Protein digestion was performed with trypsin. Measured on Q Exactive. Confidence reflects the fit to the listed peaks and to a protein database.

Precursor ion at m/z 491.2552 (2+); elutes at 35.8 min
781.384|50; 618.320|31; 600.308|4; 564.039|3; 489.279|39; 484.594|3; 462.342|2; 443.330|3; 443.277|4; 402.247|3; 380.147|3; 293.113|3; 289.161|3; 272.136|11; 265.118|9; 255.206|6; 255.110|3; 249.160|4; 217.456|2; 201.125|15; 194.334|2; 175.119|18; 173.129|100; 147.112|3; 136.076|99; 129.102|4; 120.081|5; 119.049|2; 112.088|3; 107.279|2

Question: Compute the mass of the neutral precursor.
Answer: In daltons, 980.496, from (m/z − 1.00728) × 2.

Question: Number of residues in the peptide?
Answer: A total of 8 residues.

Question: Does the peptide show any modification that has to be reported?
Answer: None.

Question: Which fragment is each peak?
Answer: 112.088 is immonium R-NH3, 136.076 is immonium Y, 173.129 is a2, 175.119 is y1, 201.125 is b2, 265.118 is int(YE-CO), 272.136 is y2-NH3, 289.161 is y2, 293.113 is int(YE), 380.147 is int(YES), 402.247 is y3, 489.279 is y4, 600.308 is y5-H2O, 618.320 is y5, 781.384 is y6

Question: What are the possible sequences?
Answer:
1. SLYESLNR | secure

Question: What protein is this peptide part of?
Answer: Cell shape-determining protein MreB (mreB, A0AA87NNX8, Treponema medium), residues 337 to 344.

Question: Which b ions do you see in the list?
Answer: b2.

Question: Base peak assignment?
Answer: The peak at m/z 173.129 is the ion a2, which here means the first 2 residues (SL), charge 1+, minus CO.